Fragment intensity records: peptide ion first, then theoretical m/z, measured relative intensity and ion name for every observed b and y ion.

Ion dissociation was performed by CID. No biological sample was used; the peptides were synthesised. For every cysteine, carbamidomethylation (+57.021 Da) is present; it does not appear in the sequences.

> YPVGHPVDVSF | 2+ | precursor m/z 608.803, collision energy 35
253.118 589 y(2)
261.123 70 b(2)
352.187 110 y(3)
360.192 50 b(3)
375.700 20 b(7)++
417.213 20 b(4)
433.214 280 b(8)++
467.214 80 y(4)
478.745 50 y(9)++
482.748 320 b(9)++
526.264 949 b(10)++
527.272 240 y(10)++
554.272 440 b(5)
566.282 30 y(5)
651.325 20 b(6)
663.335 330 y(6)
750.393 320 b(7)
800.394 10 y(7)
857.415 200 y(8)
865.420 250 b(8)
956.484 170 y(9)
964.489 999 b(9)
1051.521 380 b(10)
1053.536 30 y(10)

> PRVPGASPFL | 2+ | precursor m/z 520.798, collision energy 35
254.161 60 b(2)
279.170 60 y(2)
333.190 10 b(7)++
353.230 170 b(3)
376.223 529 y(3)
381.716 340 b(8)++
450.282 100 b(4)
455.251 999 b(9)++
463.255 190 y(4)
507.304 20 b(5)
578.341 220 b(6)
665.373 569 b(7)
688.366 170 y(7)
787.435 30 y(8)
909.494 90 b(9)

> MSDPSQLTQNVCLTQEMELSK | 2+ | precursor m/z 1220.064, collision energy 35
347.229 20 y(3)
431.159 20 b(4)
476.271 50 y(4)
518.192 40 b(5)
607.312 110 y(5)
646.250 50 b(6)
669.326 10 y(11)++
736.355 110 y(6)
759.334 200 b(7)
840.900 30 y(14)++
860.382 110 b(8)
864.413 180 y(7)
897.442 30 y(15)++
961.471 70 y(16)++
965.461 390 y(8)
988.440 370 b(9)
1004.988 30 y(17)++
1053.514 999 y(18)++
1078.545 230 y(9)
1102.483 140 b(10)
1111.027 90 y(19)++
1154.543 20 y(20)++
1201.552 310 b(11)
1238.576 699 y(10)
1337.644 220 y(11)
1361.582 30 b(12)
1451.687 500 y(12)
1474.667 140 b(13)
1575.714 80 b(14)
1579.745 230 y(13)
1680.793 450 y(14)
1703.773 20 b(15)
1793.877 140 y(15)
1832.815 130 b(16)
1921.936 20 y(16)
1963.856 40 b(17)

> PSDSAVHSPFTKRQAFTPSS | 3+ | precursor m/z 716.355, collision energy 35
290.135 110 y(3)
300.119 30 b(3)
387.151 10 b(4)
391.182 40 y(4)
439.704 20 b(9)++
458.188 20 b(5)
513.238 20 b(10)++
557.257 30 b(6)
561.799 20 y(10)++
563.762 20 b(11)++
609.288 20 y(6)
627.809 20 b(12)++
635.333 30 y(11)++
683.859 100 y(12)++
694.315 130 b(7)
705.860 20 b(13)++
727.375 40 y(13)++
769.889 30 b(14)++
781.348 40 b(8)
795.905 150 y(14)++
805.408 60 b(15)++
845.439 150 y(15)++
878.942 280 b(16)++
880.958 120 y(16)++
893.448 30 y(8)
924.474 140 y(17)++
929.466 999 b(17)++
977.992 20 b(18)++
981.987 210 y(18)++
1021.543 70 y(9)
1025.469 230 b(10)
1366.711 10 y(12)

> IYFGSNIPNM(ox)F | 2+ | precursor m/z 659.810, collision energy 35
277.155 30 b(2)
313.122 40 y(2)
424.223 40 b(3)
427.165 20 y(3)
524.217 999 y(4)
568.277 70 b(5)
637.301 160 y(5)
682.320 60 b(6)
751.344 40 y(6)
795.404 759 b(7)
838.376 20 y(7)
892.456 10 b(8)
895.398 40 y(8)
1006.499 30 b(9)
1042.466 10 y(9)
1153.535 30 b(10)

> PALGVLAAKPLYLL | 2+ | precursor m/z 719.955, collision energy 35
245.186 120 y(2)
282.181 100 b(3)
339.203 130 b(4)
408.249 40 y(3)
409.263 30 y(7)++
411.266 50 b(9)++
438.271 539 b(5)
459.792 30 b(10)++
516.334 20 b(11)++
521.333 20 y(4)
550.858 40 y(10)++
551.355 689 b(6)
579.368 20 y(11)++
597.866 220 b(12)++
618.386 450 y(5)
622.392 679 b(7)
635.910 20 y(12)++
654.408 779 b(13)++
671.429 20 y(13)++
693.429 999 b(8)
746.481 430 y(6)
817.518 649 y(7)
821.524 380 b(9)
888.555 769 y(8)
918.577 40 b(10)
1001.639 999 y(9)
1031.661 210 b(11)
1100.708 80 y(10)
1157.729 170 y(11)
1194.724 509 b(12)
1270.813 70 y(12)
1307.809 30 b(13)